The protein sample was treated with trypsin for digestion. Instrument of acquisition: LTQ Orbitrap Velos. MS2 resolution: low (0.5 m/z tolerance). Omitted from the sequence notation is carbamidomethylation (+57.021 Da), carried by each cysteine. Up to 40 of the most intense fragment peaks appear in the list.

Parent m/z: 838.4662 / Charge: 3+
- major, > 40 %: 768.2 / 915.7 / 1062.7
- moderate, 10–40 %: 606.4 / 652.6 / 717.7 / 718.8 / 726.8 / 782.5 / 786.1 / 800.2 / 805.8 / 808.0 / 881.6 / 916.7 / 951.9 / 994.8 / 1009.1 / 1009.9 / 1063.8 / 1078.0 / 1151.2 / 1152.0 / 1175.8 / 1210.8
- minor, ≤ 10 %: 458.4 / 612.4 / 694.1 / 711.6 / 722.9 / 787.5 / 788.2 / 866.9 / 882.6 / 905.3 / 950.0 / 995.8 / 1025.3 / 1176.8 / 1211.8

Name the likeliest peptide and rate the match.
VIFHDVAVLTDKLFPIVEAMQK
Match probability: 0.99

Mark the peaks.
606.4 y5
915.7 y8
458.4 y8++
1062.7 y9
1175.8 y10
652.6 y11++
866.9 y15++
951.9 y17++
1009.1 y18++
1078.0 y19++
1151.2 y20++
768.2 y20+++
805.8 y21+++
612.4 b5
711.6 b6
782.5 b7
881.6 b8
994.8 b9
1210.8 b11
726.8 b13++
800.2 b14++
905.3 b16++
717.7 b13-H2O++
882.6 b8 isotope
916.7 y8 isotope
995.8 b9 isotope
1063.8 y9 isotope
1176.8 y10 isotope
1211.8 b11 isotope

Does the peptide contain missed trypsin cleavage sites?
The missed-cleavage count is 1, with no cut after K12.

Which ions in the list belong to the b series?
b5, b6, b7, b8, b9, b11, b13, b14 and b16.

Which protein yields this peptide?
Xyloside xylosyltransferase 1 (XXYLT1, Q8NBI6), residues 169 to 190.